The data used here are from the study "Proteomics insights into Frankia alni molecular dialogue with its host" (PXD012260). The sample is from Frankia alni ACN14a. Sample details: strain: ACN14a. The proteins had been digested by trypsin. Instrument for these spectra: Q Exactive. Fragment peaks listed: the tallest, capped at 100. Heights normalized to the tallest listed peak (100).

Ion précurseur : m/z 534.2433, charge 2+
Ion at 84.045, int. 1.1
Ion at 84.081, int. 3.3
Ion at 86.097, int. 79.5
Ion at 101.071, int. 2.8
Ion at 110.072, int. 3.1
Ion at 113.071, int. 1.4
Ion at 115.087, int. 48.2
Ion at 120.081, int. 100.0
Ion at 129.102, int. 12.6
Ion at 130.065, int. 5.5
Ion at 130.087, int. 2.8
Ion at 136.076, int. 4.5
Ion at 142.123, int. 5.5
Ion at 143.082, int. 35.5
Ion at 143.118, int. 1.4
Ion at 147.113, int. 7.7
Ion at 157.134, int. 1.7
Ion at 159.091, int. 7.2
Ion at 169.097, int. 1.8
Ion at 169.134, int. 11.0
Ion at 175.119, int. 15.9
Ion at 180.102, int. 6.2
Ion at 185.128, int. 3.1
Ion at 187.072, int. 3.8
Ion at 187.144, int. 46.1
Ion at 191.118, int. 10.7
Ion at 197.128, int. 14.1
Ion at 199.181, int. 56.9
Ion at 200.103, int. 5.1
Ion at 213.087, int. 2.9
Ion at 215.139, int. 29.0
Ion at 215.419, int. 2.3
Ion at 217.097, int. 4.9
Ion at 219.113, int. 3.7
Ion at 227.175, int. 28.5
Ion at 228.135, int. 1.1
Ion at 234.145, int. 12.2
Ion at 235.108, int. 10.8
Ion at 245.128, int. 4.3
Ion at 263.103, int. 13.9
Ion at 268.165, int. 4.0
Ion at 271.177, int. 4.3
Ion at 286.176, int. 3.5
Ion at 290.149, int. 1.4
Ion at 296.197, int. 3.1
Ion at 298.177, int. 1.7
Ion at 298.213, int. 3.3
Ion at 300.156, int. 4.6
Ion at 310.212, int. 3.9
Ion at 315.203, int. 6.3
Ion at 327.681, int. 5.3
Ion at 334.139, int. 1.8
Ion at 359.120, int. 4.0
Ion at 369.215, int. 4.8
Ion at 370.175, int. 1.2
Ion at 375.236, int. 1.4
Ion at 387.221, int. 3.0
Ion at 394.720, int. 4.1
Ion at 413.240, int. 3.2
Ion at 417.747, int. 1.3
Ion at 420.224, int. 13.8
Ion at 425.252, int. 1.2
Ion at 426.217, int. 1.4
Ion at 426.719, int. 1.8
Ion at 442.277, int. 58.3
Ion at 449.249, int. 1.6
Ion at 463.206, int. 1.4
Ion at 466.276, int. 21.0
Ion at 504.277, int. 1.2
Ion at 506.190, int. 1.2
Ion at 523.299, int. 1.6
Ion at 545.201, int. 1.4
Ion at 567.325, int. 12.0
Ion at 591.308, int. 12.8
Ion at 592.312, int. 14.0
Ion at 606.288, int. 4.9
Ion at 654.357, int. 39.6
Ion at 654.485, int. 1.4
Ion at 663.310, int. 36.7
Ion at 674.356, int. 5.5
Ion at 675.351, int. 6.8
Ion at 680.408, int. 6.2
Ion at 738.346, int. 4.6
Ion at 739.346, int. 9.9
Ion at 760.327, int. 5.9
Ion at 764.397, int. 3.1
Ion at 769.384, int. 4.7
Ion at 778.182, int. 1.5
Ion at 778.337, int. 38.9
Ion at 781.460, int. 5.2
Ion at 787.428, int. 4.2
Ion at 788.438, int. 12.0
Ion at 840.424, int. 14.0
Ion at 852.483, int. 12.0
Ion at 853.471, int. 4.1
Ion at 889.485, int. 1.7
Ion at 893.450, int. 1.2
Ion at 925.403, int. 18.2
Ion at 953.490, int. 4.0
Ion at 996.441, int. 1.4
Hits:
1. AAFDGGEWSK | 0.99
Formula: C48H66N12O16; Theoretical neutral mass: 1066.4720 Da; Backbone bonds with an ion: 8 of 9
Interpreted peaks: {"imm E-H2O": 84.045, "imm K-NH3": 84.081, "a2": 115.087, "imm F": 120.081, "y1-H2O": 129.102, "y1-NH3": 130.087, "b2": 143.082, "y1": 147.113, "imm W": 159.091, "y2": 234.145, "b3": 290.149, "int AFD": 334.139, "int DGGE": 359.120, "y3": 420.224, "y8++": 463.206, "y5": 606.288, "y6": 663.310, "y7-H2O": 760.327, "y7": 778.337, "y8": 925.403, "y9": 996.441}
Probable co-eluting peptide: LTLM[Oxidation]SESLR, 2+, precursor 533.28. Ions: y1 175.119, b2 215.139, y3 375.236, y4 504.277, y5 591.308, y6 738.346